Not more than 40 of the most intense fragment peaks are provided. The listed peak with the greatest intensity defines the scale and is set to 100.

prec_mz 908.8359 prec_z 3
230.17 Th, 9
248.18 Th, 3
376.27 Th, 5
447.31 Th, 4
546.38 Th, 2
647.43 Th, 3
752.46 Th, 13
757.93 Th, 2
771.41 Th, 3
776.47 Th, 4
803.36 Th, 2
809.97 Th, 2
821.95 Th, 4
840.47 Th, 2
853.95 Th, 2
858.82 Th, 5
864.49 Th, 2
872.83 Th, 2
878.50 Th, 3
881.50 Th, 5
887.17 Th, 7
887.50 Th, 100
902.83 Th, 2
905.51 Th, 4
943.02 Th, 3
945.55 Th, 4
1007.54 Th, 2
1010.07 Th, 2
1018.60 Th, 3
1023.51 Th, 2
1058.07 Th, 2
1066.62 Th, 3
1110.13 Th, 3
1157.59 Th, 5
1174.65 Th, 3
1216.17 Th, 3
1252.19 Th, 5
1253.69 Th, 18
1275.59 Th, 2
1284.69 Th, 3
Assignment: (+229.16)-M(+15.99)ESLEGLTDK(+229.16)QIEETVAK(+229.16), probability 99%
Monoisotopic mass: 2723.4871 Da; Precursor error: -0.5 ppm; Matched intensity: 70%; Bonds covered: 14 of 17; From protein: NADH dehydrogenase-like protein (CTHT_0014320, G0S1P3); Position in protein: 72-89; Organism: Chaetomium thermophilum; Observed mass: 2723.486 Da; Stretches of unproven order: G6-T8, K10-Q11
Labelled peaks:
230.17: whole tag
376.27: y1
447.31: y2
546.38: y3
647.43: y4
752.46: y9^2
771.41: b5-CH4SO
776.47: y5
809.97: y10^2
853.95: b11^2
887.50: y6-H2O
902.83: precursor-H2O^3
905.51: y6
945.55: y13^2
1010.07: y14^2
1018.60: y7
1066.62: y15^2
1110.13: y16^2
1157.59: b9-CH4SO
1174.65: y17^2

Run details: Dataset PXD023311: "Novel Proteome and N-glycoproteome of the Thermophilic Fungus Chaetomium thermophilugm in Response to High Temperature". The sample analysed here came from Thermochaetoides thermophila. Experimental condition: strain: CGMCC 3.17990; material: mycelium; medium: CCM medium; time: 3 days growth; temperature: 30, 50 and 55 °C mixed in one TMT set; fraction: 10. Protein digestion was performed with trypsin. Mass spectrometer: Q Exactive Plus. Fragmentation method: HCD.